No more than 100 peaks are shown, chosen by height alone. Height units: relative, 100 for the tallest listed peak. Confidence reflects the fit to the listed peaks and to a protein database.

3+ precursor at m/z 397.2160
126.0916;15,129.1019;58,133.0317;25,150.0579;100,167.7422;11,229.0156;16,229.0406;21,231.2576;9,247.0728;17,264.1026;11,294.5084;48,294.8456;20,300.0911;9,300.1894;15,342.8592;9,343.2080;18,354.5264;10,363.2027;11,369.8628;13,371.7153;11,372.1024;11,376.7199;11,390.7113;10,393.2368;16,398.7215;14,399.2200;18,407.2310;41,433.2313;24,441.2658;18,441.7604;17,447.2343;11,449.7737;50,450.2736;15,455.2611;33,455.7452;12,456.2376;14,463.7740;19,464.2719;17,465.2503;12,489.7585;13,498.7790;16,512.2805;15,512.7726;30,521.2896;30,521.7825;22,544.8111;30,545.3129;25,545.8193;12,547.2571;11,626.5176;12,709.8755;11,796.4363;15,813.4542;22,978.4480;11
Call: KEKGGKNAINM (90%)
Formula: C49H88N16O16S
Calculated monoisotopic mass: 1188.6285 Da
From protein: Synaptotagmin-1 (SYT1, P21579)
Location: 94-104
Species: Homo sapiens
Neutral mass: 1188.626 Da
Order not shown by the fragments: K1-N7
Identified fragments:
y1 150.0579
y2-NH3 247.0728
y2 264.1026
b7-NH3^2+ 363.2027
b7^2+ 371.7153
b8^2+ 407.2310
b9-NH3^2+ 455.2611
b9^2+ 463.7740
b9^2+ iso1 464.2719
b10-NH3^2+ 512.2805
b8-NH3 796.4363
b8 813.4542

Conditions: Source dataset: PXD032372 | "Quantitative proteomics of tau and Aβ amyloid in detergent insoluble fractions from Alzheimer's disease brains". The sample was obtained from Homo sapiens. Sample conditions: material: frontal cortex; clinical group: Alzheimer's disease. Proteins were proteolysed with Lys-N. Mass spectrometer: Orbitrap Eclipse. Fragmentation method: HCD.